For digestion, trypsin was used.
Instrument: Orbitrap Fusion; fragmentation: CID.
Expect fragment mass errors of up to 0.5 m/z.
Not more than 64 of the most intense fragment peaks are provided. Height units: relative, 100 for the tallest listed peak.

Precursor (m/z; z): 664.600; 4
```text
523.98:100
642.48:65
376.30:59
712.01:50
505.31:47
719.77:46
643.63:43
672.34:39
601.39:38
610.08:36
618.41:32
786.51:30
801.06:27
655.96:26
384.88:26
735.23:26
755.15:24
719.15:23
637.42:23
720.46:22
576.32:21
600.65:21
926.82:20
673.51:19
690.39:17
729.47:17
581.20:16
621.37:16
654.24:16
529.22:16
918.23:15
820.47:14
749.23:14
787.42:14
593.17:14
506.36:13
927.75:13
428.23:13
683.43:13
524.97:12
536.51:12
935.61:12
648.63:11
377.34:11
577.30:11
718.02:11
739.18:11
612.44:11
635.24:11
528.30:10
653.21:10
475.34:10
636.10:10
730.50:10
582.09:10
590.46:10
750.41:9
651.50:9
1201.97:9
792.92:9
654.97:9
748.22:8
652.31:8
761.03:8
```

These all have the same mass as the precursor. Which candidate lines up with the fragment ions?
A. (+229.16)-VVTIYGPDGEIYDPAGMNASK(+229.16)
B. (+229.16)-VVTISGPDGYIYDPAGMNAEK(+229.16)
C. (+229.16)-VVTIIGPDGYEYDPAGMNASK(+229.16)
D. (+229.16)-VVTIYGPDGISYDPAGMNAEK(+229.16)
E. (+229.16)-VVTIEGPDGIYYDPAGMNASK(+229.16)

Best fit: B
Matched ions (b and y): 5 for A, 15 for B, 7 for C, 10 for D and 5 for E.

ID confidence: 99%
Fragment matches: y1+ 376.30, y1+ iso1 377.34, b2+ 428.23, y7++ 475.34, y2+ 505.31, y2+ iso1 506.36, y8++ 523.98, y3+ 576.32, b10++ 610.08, b4+ 642.48, y4+ 690.39, y11++ 719.77, b5+ 729.47, b5+ iso1 730.50, b6+ 786.51, b6+ iso1 787.42, y12++ 801.06, b16++ 918.23, y15++ 935.61